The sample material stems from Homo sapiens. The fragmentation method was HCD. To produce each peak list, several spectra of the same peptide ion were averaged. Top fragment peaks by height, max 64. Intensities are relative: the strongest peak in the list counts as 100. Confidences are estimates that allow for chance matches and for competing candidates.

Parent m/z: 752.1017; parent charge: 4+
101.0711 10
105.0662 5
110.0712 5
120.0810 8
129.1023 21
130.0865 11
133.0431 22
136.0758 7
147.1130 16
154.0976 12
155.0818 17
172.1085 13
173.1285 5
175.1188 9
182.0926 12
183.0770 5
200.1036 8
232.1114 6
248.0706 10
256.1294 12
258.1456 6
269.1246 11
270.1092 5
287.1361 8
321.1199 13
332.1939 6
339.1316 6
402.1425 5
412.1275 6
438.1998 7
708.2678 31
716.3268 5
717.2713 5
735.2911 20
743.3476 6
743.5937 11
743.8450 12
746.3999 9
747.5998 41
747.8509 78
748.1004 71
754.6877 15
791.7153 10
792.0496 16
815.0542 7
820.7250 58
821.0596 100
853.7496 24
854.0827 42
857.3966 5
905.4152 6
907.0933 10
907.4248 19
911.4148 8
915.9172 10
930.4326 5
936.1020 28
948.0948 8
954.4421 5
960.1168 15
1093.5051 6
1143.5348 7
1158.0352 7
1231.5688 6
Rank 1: QASC[+57.0215]VSLLC[+57.0215]RPVC[+57.0215]SRPAC[+57.0215]YSFSSGQK
Probability correct: 90%
Modifications: carbamidomethylation on C4, carbamidomethylation on C9, carbamidomethylation on C13 and carbamidomethylation on C18 | Molecular formula: C124H201N39O40S4 | Bonds covered: 9 of 25 | Protein: Keratin-associated protein 10-9 (KRTAP10-9, P60411) | Protein positions: 264-289
Labelled peaks:
y21 3+ M+1 821.0596
prec-NH3 4+ 747.8509
prec-NH3 4+ M+1 748.1004
y21 3+ 820.7250
y22 3+ M+1 854.0827
prec-H2O 4+ 747.5998
y24 3+ 936.1020
y22 3+ 853.7496
immonium C(cam) 133.0431
y1-H2O 129.1023
y23 3+ M+1 907.4248
y20 3+ M+1 792.0496
y1 147.1130
a2 172.1085
b2-H2O 182.0926
y1-NH3 130.0865
b3-H2O 269.1246
internal SC[+57.0215] 248.0706
y20 3+ 791.7153
y23 3+ 907.0933
y16 2+ 915.9172
a1 101.0711
immonium F 120.0810
b2 200.1036
b3 287.1361
immonium Y 136.0758
y2-NH3 258.1456
y3 332.1939
b2-NH3 183.0770
y18 3+ 716.3268
b3-NH3 270.1092